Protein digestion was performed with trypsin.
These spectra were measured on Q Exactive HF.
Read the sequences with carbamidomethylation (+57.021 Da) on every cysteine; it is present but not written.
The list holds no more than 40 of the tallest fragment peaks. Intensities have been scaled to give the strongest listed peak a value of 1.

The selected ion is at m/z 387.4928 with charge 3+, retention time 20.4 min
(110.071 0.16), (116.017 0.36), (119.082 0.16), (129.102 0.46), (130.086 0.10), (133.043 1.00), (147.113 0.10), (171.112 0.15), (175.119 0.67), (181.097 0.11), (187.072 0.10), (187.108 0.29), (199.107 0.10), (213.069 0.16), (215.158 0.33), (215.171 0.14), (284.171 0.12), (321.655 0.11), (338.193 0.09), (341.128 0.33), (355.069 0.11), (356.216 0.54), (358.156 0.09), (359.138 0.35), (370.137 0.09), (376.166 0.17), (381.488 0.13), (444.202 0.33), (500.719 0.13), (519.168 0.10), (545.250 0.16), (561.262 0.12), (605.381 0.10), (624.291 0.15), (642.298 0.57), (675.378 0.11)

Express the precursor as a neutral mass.
1159.457 Da, obtained as 3 × (m/z − 1.00728).

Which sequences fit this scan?
CPTCPTCHK
Certainty: firm

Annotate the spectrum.
110.071 imm. H, 129.102 y1-H2O, 130.086 y1-NH3, 133.043 a1, 147.113 y1, 171.112 PT-CO internal, 181.097 PT-H2O internal, 199.107 PT internal, 284.171 y2, 321.655 y5++, 341.128 b3-H2O, 359.138 b3, 381.488 parent-H2O+++, 444.202 y3, 500.719 y8++, 519.168 b4, 545.250 y4, 624.291 y5-H2O, 642.298 y5

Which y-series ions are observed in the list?
y1, y2, y3, y4, y5 and y8.

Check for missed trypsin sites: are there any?
No.

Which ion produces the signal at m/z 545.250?
What appears at m/z 545.250 is y4, namely the last 4 residues (TCHK), charge 1+.